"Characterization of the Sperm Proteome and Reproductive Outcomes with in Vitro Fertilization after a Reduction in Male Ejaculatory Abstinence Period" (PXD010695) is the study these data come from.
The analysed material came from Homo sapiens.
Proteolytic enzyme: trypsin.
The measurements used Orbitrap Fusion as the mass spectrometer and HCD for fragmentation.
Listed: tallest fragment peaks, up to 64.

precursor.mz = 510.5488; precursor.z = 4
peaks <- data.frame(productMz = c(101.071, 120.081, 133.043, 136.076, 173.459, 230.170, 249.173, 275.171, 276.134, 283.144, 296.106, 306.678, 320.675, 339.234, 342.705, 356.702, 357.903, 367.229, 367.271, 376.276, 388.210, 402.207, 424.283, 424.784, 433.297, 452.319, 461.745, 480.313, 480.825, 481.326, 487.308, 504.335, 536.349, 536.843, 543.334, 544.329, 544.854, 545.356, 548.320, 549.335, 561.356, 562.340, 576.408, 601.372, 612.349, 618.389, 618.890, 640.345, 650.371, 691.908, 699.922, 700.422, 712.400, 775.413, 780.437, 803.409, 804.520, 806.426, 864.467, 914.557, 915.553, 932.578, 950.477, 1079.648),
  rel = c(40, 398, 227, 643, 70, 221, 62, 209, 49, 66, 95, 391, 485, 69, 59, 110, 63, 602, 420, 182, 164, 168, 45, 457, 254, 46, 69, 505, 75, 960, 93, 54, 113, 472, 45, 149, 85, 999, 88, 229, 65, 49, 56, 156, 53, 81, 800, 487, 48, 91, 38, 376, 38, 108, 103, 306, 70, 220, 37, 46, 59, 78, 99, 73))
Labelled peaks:
ion	m/z
y1 +K(tmt)	376.276
y2^2 +K(tmt)	367.271
y3^2 +D	424.784
y4^2 +I	481.326
y5^2 +Q	545.356
y6^2 +F	618.890
y7^2 +Y	700.422
y8^2 +C(cam)	780.437
b1 +(tmt)-H	367.229
b2 +I	480.313
b3 +C(cam)	640.345
b3^2	320.675
b4 +Y	803.409
b4^2	402.207
b5 +F	950.477
y5-H2O^2	536.349
y5-NH3^2	536.843
y7-NH3^2	691.908
a1	339.234
a2	452.319
a3	612.349
a4	775.413
internal FQ	276.134
immonium Q	101.071
immonium F	120.081
immonium C(cam)	133.043
immonium Y	136.076
whole tag	230.170
Peptide candidates:
* (tmt)-HIC(cam)YFQIDK(tmt)K(tmt) (0.99)
Mods: a TMT 6/10/11-plex tag on the N-terminus, carbamidomethylation on C3, a TMT 6/10/11-plex tag on K9 and a TMT 6/10/11-plex tag on K10 | Elemental formula: C86[13C]12H154N19[15N]3O22S | Intensity explained: 73% | Backbone bonds with an ion: 9 of 9 | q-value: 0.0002 | From protein: Dipeptidyl peptidase 4 (DPP4, P27487) | Species: Homo sapiens | Measured neutral mass: 2038.166 Da | Residues whose order the peaks leave open: none